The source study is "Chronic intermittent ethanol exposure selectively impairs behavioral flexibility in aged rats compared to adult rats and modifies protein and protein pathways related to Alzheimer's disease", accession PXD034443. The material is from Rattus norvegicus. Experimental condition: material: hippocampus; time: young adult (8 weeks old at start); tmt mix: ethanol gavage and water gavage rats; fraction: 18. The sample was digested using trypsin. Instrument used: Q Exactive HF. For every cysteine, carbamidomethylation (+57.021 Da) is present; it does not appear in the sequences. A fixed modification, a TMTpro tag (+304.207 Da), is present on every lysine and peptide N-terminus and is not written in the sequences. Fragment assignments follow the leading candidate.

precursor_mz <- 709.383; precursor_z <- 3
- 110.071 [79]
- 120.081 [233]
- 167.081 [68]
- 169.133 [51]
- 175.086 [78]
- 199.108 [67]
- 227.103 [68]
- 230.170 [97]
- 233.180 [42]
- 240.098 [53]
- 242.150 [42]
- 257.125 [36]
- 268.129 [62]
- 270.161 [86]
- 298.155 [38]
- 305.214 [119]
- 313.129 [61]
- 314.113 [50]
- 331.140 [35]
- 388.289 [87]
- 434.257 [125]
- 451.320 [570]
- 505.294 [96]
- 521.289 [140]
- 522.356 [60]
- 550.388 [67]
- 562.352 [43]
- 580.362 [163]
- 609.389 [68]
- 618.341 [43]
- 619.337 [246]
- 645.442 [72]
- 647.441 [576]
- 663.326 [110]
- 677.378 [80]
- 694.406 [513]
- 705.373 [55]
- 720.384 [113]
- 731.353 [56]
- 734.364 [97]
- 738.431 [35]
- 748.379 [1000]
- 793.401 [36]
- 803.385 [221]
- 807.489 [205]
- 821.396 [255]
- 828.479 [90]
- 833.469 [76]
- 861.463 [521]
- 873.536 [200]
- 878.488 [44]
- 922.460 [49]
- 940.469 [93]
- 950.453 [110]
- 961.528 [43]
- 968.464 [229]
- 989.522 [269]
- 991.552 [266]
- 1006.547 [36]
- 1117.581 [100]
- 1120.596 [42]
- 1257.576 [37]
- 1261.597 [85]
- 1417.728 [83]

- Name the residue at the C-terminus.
  Lysine, i.e. K.

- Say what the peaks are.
  451.320,y1
580.362,y2
694.406,y3
807.489,y4
434.257,b1
505.294,b2
619.337,b3
748.379,b4
861.463,b5
989.522,b6
1117.581,b7
562.352,y2-H2O
677.378,y3-NH3
991.552,y5-H2O
1120.596,y6-NH3
731.353,b4-NH3
720.384,a4
833.469,a5
961.528,a6
242.150,int LQ
257.125,int QQ
331.140,int QW(+15.99)
305.214,cleaved tag

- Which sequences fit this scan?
  EANELQQW(+15.99)INEK
How sure: probable, 90%

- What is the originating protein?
  Spectrin alpha chain, non-erythrocytic 1 (Sptan1, P16086), residues 1099 to 1110 (not unique: other genes encoding it, 2).